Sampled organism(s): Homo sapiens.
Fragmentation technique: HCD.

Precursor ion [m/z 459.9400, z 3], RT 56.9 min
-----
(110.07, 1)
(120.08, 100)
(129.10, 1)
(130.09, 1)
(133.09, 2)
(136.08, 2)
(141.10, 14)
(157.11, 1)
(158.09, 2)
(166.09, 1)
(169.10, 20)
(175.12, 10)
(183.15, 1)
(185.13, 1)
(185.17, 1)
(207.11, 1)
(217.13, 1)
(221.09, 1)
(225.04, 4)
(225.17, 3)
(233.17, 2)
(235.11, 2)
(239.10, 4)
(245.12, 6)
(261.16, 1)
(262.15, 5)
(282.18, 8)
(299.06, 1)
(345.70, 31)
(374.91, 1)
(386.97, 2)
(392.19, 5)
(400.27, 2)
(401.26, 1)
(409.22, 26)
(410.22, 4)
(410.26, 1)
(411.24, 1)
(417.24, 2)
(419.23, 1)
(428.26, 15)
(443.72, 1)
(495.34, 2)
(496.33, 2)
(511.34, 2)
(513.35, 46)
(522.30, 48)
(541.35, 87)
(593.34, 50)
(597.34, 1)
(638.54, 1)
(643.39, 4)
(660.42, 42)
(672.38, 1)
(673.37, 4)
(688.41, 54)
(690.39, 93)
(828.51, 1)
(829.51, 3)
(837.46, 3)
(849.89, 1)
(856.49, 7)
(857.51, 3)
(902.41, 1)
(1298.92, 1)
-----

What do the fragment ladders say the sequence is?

The 3+ precursor at m/z 459.9400 corresponds to a neutral mass of 1376.798 Da.

y fragments, read from the C-terminus, starting with one water and one proton (19.018):
y1 175.12: +156.10 = R
y2 262.15: +87.03 = S
y3 409.22: +147.07 = F
y4 522.30: +113.08 = L/I
y5 593.34: +71.04 = A
y6 690.39: +97.05 = P
y7 837.46: +147.07 = F
Between the last y ion and the whole peptide (MH+): 540.35 = a stretch of undetermined residues

For the b series, read from the N-terminus and start from a proton (1.007):
b? 428.26: +427.25 = a stretch of undetermined residues
b? 541.35: +113.09 = L/I
b? 688.41: +147.06 = F

Result: [427.25 Da]LFPALFSR, incomplete where a mass is shown. L is written for L/I.

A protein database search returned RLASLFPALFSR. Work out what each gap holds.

RLAS weighs 427.254, for the gap of 427.25.
Its calculated mass is 1376.793 Da, and the precursor gives 1376.798.

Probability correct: 0.99
Fragment assignments: 175.12 [y1], 262.15 [y2], 409.22 [y3], 522.30 [y4], 593.34 [y5], 690.39 [y6], 345.70 [y6²⁺], 837.46 [y7], 419.23 [y7²⁺], 428.26 [b4], 541.35 [b5], 688.41 [b6], 157.11 [y1-H2O], 158.09 [y1-NH3], 245.12 [y2-NH3], 392.19 [y3-NH3], 672.38 [y6-H2O], 673.37 [y6-NH3], 411.24 [b4-NH3], 400.27 [a4], 513.35 [a5], 660.42 [a6], 141.10 [int(PA-CO)], 169.10 [int(PA)], 185.13 [int(LA)], 207.11 [int(FS-CO)], 233.17 [int(LF-CO)], 235.11 [int(FS)], 261.16 [int(LF)], 282.18 [int(PAL)], 120.08 [immonium F]